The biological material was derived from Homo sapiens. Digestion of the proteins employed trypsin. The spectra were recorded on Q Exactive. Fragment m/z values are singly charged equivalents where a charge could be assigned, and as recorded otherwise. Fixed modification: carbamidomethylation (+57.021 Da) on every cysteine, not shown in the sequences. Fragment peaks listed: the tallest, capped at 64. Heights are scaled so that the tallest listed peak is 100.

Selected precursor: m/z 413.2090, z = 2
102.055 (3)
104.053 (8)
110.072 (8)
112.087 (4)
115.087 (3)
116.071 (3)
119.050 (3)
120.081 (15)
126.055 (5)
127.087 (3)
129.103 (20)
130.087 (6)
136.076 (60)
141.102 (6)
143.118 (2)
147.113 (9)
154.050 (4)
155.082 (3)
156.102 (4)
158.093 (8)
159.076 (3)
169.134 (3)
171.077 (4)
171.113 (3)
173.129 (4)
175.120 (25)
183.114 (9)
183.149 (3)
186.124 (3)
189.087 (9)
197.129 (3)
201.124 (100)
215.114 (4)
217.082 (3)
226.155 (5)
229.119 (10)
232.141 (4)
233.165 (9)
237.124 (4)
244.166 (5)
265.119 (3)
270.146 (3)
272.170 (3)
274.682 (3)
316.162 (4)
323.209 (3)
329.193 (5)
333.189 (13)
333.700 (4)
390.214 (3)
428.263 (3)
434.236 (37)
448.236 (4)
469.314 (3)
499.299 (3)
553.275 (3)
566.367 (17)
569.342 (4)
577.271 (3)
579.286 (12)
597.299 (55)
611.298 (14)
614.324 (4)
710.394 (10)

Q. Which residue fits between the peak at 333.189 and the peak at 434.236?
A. The gap amounts to 101.047; the matching residue is threonine (T) at residue mass 101.048.

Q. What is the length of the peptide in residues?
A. 7 residues in total.

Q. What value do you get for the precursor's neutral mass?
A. Taking the proton mass 1.00728 off the m/z and then multiplying by 2 gives 824.403 Da.

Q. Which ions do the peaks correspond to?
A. y1 +R = 175.120, y2 +G = 232.141, y3 +T = 333.189, y4 +T = 434.236, y5 +Y = 597.299, b2 +DL = 229.119, y1-NH3 = 158.093, y2-NH3 = 215.114, y3-NH3 = 316.162, y5-H2O = 579.286, a2 = 201.124, TG internal = 159.076, YT-CO internal = 237.124, YT internal = 265.119, imm(R-NH3) = 112.087, imm(Y) = 136.076

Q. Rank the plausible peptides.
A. DLYTTGR
Confidence: confident, 99%

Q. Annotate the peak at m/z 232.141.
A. The annotation at m/z 232.141 is y2, which stands for the last 2 residues (GR), charge 1+.

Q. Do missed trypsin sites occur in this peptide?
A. The peptide contains none.

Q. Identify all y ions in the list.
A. y1, y2, y3, y4 and y5.